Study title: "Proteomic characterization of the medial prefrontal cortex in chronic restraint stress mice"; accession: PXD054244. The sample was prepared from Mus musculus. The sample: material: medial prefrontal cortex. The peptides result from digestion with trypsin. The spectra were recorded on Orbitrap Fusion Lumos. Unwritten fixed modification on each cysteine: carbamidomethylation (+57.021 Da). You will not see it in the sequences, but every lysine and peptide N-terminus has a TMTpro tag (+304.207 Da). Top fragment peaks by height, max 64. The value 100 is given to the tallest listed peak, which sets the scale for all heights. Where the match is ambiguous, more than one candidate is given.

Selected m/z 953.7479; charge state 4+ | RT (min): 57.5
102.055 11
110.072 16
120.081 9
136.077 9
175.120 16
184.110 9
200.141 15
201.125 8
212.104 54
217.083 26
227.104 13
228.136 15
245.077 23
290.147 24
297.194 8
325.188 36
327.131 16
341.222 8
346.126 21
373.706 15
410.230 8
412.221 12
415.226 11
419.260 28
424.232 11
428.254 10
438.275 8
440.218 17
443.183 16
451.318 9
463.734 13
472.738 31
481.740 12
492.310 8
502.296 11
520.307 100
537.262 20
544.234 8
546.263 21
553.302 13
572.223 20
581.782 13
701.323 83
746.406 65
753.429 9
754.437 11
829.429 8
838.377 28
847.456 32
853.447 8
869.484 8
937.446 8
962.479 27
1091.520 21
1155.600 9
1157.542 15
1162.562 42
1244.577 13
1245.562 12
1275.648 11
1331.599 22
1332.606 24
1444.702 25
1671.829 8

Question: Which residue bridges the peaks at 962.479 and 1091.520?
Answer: The gap equals 129.041 and corresponds to glutamate (E), which has a residue mass of 129.043.

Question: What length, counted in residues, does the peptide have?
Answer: 32 residues in total.

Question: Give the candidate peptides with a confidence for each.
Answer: NTPETDEALIDPNILSLNILSSGYVHPAQDDR, probability 90%

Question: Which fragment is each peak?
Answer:
- 102.055: immonium E
- 110.072: immonium H
- 136.077: immonium Y
- 175.120: y1
- 184.110: PN-28 internal
- 200.141: NI-28 internal
- 201.125: LS internal
- 212.104: PN internal
- 217.083: TD internal
- 227.104: PE internal
- 228.136: NI internal
- 245.077: DE internal
- 290.147: y2
- 325.188: PNI internal
- 327.131: DPN internal
- 341.222: NIL internal
- 346.126: ETD internal
- 419.260: b1
- 428.254: NILS internal
- 438.275: PNIL internal
- 440.218: IDPN internal
- 443.183: PETD internal
- 492.310: a2
- 502.296: b2-18
- 520.307: b2
- 572.223: PETDE internal
- 701.323: y6
- 746.406: b4
- 829.429: b5-18
- 838.377: y7
- 847.456: b5
- 937.446: y8
- 962.479: b6
- 1091.520: b7
- 1157.542: y10
- 1162.562: b8
- 1244.577: y11
- 1275.648: b9
- 1331.599: y12
- 1332.606: y12 13C
- 1444.702: y13
- 1671.829: y15

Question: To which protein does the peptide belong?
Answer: Kinesin-like protein KIF1A (Kif1a, P33173), residues 1201 to 1232.

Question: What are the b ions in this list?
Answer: b1, b2, b4, b5, b6, b7, b8 and b9.